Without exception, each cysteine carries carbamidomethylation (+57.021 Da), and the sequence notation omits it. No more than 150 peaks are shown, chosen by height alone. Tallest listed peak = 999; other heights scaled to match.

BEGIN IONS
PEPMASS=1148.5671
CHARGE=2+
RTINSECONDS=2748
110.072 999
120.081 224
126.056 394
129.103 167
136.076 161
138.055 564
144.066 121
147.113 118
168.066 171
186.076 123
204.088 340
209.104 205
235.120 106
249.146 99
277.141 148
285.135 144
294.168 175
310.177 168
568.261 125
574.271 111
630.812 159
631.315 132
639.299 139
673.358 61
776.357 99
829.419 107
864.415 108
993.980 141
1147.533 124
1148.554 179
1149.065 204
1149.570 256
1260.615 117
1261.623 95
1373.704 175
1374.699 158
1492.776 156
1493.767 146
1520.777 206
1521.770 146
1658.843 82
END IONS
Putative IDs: {"RHPYFYGPELLFHAEEYK": 0.99}
Formula: C111H150N26O28
Error: +3.6 ppm
Intensity explained: 64%
Backbone bonds with an ion: 10 of 17
Taxon: Equus caballus
Stretches of unproven order: R1-H2, P3-Y6, G7-E9
Peak labels: {"110.072": "imm(H)", "120.081": "imm(F)", "129.103": "y1-H2O", "136.076": "imm(Y)", "147.113": "y1", "209.104": "internal HA", "235.120": "internal HP", "277.141": "b2-NH3", "285.135": "internal FH", "294.168": "b2", "310.177": "y2", "568.261": "y4", "574.271": "b9++", "630.812": "b10++", "631.315": "b10++ iso1", "639.299": "y5", "776.357": "y6", "829.419": "b13++", "864.415": "b6", "993.980": "b16++", "1260.615": "b10", "1261.623": "b10 iso1", "1373.704": "b11", "1374.699": "b11 iso1", "1492.776": "a12", "1493.767": "a12 iso1", "1520.777": "b12", "1521.770": "b12 iso1"}

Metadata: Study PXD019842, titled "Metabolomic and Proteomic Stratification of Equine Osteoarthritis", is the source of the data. Sample source (organism): Equus caballus. Sample conditions: material: synovial fluid; extract: native (no depletion). Proteins were proteolysed with trypsin. Instrument = Q Exactive.